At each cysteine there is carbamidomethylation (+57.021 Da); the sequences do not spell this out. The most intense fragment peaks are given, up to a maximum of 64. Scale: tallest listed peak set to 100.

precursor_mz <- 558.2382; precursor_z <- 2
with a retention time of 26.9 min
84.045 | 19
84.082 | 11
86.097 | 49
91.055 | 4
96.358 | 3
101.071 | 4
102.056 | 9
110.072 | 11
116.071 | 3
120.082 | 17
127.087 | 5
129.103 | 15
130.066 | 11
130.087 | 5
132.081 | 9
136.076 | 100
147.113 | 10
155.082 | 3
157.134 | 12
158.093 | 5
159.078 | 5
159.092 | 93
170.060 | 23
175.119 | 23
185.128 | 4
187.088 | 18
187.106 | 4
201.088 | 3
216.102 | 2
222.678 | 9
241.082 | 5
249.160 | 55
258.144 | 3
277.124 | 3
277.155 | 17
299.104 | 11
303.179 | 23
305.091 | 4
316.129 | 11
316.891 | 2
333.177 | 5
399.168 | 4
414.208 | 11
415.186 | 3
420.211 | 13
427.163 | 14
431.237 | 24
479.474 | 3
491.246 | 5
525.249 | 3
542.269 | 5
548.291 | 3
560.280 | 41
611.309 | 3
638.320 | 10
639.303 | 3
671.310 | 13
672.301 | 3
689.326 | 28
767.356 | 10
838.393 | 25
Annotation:
175.119,y1
303.179,y3
431.237,y4
560.280,y5
689.326,y6
241.082,b2
427.163,b3
158.093,y1-17
414.208,y4-17
542.269,y5-18
671.310,y6-18
672.301,y6-17
84.045,a1
399.168,a3
101.071,Imm-Q
102.056,Imm-E
159.092,Imm-W
Assignment: (-17.03)-QEWEEQGAR
P(correct): 90%
Also possible: nothing close
Mods: cyclisation to pyroglutamate on the N-terminus | Molecular formula: C47H66N14O18 | Calculated monoisotopic mass: 1114.4680 Da | Error: -5.5 ppm | Explained intensity: 38% | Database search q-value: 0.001 | Species: Sordaria macrospora | Precursor neutral mass: 1114.462 Da | Order not fixed by the main ion series: Q1-E2, G7-A8

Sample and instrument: The sample was sourced from Sordaria macrospora. Sample conditions: genotype: wild type; medium: SWG medium. The proteins had been digested by trypsin. Peptides were fragmented with HCD and the spectra were recorded on Q Exactive HF.